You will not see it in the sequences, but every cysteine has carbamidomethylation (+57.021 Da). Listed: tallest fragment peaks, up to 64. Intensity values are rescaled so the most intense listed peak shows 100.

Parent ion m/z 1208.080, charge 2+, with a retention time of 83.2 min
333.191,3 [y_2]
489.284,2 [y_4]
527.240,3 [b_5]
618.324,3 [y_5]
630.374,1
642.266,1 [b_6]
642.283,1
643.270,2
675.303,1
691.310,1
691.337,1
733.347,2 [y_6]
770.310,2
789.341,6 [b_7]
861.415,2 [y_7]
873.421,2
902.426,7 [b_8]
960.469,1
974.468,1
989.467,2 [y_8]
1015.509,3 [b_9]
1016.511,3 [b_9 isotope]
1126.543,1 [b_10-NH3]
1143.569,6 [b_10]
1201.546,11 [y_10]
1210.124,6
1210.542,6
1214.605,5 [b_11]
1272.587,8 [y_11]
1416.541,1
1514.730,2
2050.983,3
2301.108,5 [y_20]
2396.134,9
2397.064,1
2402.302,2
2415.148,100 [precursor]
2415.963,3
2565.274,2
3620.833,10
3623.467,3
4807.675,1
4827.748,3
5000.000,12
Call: NPSDIDFILQAPDQQDEGVWK
Certainty: secure
Alternative assignments: nothing close
Calculated mass: 2414.1390 Da | Share of listed intensity explained: 69% | Bond coverage: 14 of 20 | Order taken from the database: P2-I5, P12-D13, G18-V19, W20-K21

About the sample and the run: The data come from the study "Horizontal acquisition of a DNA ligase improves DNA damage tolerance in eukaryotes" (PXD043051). Organism: Adineta vaga. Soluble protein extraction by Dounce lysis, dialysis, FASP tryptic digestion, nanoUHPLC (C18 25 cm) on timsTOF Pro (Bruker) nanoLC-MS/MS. Enzyme used for proteolysis: trypsin. The instrument was timsTOF Pro.